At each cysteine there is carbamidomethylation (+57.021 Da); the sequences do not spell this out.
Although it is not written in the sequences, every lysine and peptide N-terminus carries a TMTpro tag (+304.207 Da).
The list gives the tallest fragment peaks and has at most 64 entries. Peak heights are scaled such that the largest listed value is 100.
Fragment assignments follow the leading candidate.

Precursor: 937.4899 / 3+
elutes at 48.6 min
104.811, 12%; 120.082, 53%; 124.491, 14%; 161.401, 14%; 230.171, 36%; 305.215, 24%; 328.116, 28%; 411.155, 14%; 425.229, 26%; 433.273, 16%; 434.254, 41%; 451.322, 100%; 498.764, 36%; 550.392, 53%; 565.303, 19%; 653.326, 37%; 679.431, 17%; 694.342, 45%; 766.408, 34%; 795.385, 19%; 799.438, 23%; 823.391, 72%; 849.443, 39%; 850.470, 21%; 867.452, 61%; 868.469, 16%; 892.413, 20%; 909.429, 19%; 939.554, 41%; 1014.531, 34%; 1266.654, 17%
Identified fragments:
y1+ +K: 451.32
y2+ +V: 550.39
y3+ +E: 679.43
y5+ +PY: 939.55
y8+ +PDD: 1266.65
b3+ +SCT: 653.33
b4+ +L: 766.41
b5+ +T: 867.45
b6+ +F: 1014.53
b5-H2O+: 849.44
internal-PDD: 328.12
immonium F: 120.08
intact tag: 305.22
Peptide call: SCTLTFLGSTATPDDPYEVK
Conf.: 90%
Calculated mass: 2809.4341 Da | Bond coverage: 9 of 19 | Protein match: N-acyl-aromatic-L-amino acid amidohydrolase (carboxylate-forming) (Acy3, Q91XE4) | Protein positions: 72-91 | Taxon: Mus musculus | Measured neutral mass: 2809.448 Da | Order taken from the database: S1-T3, L7-T12, P13-D15, P16-Y17

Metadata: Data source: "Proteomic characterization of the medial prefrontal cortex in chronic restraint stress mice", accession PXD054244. Organism of origin: Mus musculus. Conditions of this sample: material: medial prefrontal cortex. Digestion enzyme: trypsin. Instrument = Orbitrap Fusion Lumos.